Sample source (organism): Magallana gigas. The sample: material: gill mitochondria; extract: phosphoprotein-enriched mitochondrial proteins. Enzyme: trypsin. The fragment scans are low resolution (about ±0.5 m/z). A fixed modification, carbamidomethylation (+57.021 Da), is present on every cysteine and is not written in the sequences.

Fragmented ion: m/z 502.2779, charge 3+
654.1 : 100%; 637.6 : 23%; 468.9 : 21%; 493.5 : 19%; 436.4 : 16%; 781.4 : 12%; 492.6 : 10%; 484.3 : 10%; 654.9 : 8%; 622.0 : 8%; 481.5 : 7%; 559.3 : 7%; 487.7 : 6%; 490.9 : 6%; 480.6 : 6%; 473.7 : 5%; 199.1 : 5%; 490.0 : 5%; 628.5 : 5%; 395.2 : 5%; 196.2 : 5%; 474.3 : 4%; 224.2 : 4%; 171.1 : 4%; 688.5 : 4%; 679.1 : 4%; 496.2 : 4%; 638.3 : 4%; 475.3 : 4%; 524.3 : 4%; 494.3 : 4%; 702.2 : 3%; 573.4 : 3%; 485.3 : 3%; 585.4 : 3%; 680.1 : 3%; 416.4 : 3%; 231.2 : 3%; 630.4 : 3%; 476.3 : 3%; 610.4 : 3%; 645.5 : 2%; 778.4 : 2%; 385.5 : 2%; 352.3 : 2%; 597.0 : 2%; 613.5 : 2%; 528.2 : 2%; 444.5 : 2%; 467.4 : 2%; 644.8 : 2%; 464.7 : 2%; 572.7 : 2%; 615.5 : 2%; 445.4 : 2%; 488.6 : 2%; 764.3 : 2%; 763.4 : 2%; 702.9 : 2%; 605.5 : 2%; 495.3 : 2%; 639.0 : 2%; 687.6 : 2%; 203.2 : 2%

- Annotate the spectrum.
  559.3 [y5+]; 654.1 [y12++]; 436.4 [y12+++]; 199.1 [b2+]; 171.1 [a2+]; 468.9 [y13+++ or y9-NH3++]

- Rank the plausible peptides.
  TPPQKPSPLPM(+15.99)PAK
Confidence: 90%
Other candidates: none in contention